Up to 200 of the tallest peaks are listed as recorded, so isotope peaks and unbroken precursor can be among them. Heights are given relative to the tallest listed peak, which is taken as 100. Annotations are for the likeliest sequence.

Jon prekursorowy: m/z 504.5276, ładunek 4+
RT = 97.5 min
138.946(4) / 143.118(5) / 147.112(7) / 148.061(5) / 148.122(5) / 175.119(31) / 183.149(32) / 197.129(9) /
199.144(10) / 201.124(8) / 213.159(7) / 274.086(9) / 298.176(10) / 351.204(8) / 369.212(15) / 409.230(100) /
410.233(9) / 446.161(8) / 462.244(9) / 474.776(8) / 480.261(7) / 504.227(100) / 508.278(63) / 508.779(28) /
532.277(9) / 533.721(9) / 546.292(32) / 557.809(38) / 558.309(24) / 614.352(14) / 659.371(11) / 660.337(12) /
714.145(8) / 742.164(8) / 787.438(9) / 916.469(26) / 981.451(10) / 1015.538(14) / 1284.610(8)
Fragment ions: 175.119 y1, 199.144 int(VV), 201.124 int(IS), 213.159 int(IV), 298.176 int(PIS), 369.212 int(APIS), 409.230 y3, 410.233 y3 M+1, 508.278 y8++, 508.779 y8++ M+1, 532.277 int(PISAY), 546.292 y4, 557.809 y9++, 558.309 y9++ M+1, 614.352 y10++, 659.371 y5, 660.337 b7, 787.438 y6, 916.469 y7, 1015.538 y8
Best candidate: GAPISAYQIVVEQLHPHR (secure, 99%)
PTMs: none
Elemental formula: C91H143N27O25
Precursor mass error: +3.2 ppm
Share of listed intensity explained: 65%
Bonds covered: 10 of 17
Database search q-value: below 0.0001
Residues the ladder does not order: G1-Y7, P16-H17

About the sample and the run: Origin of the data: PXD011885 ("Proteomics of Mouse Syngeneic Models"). Species of origin: Mus musculus. Experimental condition: strain: 4T1; tumor type: breast cancer; extract: membrane-enriched fraction. Proteins were subjected to digestion with trypsin. Instrument: Q Exactive; fragmentation: HCD.